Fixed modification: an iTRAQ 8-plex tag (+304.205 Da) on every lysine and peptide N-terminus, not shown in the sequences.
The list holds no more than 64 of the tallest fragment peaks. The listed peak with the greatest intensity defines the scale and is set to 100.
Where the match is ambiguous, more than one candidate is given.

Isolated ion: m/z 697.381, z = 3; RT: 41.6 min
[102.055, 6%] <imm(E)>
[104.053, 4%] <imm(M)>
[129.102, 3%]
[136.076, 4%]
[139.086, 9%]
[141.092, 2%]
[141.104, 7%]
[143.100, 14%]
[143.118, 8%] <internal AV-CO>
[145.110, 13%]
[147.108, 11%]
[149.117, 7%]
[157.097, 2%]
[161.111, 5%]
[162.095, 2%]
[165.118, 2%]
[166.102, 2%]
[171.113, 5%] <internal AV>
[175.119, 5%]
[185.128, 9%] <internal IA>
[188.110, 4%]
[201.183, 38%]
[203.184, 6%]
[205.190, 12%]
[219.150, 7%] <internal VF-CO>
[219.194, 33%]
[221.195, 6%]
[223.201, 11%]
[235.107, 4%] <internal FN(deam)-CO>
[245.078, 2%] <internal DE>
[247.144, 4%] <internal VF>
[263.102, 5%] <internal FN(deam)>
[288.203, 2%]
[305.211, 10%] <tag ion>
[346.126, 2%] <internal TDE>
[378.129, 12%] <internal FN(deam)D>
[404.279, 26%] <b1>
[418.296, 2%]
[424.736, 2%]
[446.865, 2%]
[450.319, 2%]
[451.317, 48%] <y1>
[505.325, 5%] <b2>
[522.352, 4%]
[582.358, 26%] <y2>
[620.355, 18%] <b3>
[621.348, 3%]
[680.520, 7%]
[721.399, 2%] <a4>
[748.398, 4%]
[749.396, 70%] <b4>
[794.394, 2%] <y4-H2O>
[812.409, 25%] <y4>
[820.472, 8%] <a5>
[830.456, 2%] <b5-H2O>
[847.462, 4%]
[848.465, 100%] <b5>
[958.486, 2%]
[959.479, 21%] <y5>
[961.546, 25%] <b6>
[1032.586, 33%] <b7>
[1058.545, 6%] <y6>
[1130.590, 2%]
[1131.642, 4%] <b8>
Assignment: VTDEVIAVFN(deam)DMK, probability 0.98
Formula: C79[13C]14H152N20[15N]2O29S | Calculated monoisotopic mass: 2089.1227 Da | Cleavages seen: 11 of 12 | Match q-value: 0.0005 | Measured neutral mass: 2089.121 Da | Stretches of unproven order: N10-D11

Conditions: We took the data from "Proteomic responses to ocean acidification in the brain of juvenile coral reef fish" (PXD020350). Source species: Acanthochromis polyacanthus. For digestion, trypsin was used. Spectrometer: Q Exactive HF.